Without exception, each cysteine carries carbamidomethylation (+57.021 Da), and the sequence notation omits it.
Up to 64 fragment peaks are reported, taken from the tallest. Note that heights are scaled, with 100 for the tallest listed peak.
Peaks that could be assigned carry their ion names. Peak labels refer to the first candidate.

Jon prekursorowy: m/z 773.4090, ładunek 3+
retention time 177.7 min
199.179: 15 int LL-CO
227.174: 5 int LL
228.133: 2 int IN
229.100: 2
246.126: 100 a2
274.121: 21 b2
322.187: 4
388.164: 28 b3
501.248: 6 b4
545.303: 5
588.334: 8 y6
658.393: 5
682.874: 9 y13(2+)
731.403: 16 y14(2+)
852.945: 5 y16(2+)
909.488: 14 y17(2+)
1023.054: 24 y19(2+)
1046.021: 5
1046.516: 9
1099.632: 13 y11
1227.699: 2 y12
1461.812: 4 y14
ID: CINLLENPHQGEILVAGEALK - 90%
Matched intensity: 90%; Cleavages seen: 9 of 20; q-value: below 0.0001; Neutral mass: 2317.205 Da; Residues the ladder does not order: C1-I2, E6-N7, G11-V15, A16-K21

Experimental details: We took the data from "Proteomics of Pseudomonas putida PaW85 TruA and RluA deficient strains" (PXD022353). Species of origin: Pseudomonas putida KT2440. Sample details: strain: PaW85 (KT2440 isogenic); material: whole cells; genotype: truA deletion; medium: M9 glucose + casamino acids; time: mid-log phase. For digestion, trypsin was used. Instrument | LTQ Orbitrap XL.